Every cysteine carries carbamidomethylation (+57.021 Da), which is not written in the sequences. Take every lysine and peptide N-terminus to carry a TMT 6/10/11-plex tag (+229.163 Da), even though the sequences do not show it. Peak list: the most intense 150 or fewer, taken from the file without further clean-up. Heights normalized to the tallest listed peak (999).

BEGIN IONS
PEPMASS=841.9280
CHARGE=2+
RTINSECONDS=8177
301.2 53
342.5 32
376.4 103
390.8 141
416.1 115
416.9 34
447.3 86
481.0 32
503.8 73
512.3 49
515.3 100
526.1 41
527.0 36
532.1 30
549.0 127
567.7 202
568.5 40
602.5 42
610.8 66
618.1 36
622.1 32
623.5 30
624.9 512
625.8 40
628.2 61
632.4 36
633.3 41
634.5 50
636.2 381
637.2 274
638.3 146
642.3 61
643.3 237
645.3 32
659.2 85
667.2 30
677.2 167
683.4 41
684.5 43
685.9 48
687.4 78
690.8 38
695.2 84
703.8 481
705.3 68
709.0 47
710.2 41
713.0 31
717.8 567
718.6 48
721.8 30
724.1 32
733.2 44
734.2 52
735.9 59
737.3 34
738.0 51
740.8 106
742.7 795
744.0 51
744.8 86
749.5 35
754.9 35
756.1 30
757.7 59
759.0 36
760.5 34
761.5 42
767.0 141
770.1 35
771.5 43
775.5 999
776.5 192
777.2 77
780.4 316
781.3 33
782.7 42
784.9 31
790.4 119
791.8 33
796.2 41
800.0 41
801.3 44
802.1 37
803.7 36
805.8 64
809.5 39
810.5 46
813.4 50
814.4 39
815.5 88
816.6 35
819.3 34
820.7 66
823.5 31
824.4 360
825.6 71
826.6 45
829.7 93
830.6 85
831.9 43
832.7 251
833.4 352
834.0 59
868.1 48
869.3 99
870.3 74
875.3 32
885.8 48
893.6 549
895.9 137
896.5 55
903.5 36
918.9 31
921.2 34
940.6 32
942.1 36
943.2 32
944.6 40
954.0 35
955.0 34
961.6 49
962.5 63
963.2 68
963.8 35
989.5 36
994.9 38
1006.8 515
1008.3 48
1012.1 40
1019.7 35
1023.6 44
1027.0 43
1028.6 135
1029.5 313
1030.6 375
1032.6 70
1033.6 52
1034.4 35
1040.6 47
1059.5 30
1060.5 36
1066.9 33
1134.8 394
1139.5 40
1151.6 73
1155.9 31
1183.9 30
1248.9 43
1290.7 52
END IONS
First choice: WVQHLLQNWDD
Confidence: very high, 99%
Other candidates: none
Molecular formula: C75[13C]4H112N19[15N]O21
Theoretical neutral mass: 1681.8415 Da
Backbone bonds with an ion: 10 of 10
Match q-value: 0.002
Protein's organism: Paratrimastix pyriformis
Measured neutral mass: 1681.841 Da
Order taken from the database: none
Explained peaks: {"416.1": "b_1", "416.9": "b_1 13C", "447.3": "b_5(2+)", "515.3": "b_2", "549.0": "y_4", "624.9": "b_8(2+)", "643.3": "b_3", "659.2": "y_5-H2O", "677.2": "y_5", "717.8": "b_9(2+)", "775.5": "b_10(2+)", "780.4": "b_4", "781.3": "b_4 13C", "790.4": "y_6", "832.7": "p-H2O(2+)", "893.6": "b_5", "903.5": "y_7", "1006.8": "b_6", "1040.6": "y_8", "1134.8": "b_7"}

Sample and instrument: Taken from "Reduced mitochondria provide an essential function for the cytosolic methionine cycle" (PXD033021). organism=Paratrimastix pyriformis. Sample conditions: material: cells; tmt channels: differential centrifugation subcellular fractions (LOPIT). Protease: trypsin. Mass spectrometer: Orbitrap Fusion. Fragmentation method: CID. Fragment masses are of low resolution, good to about 0.5 m/z.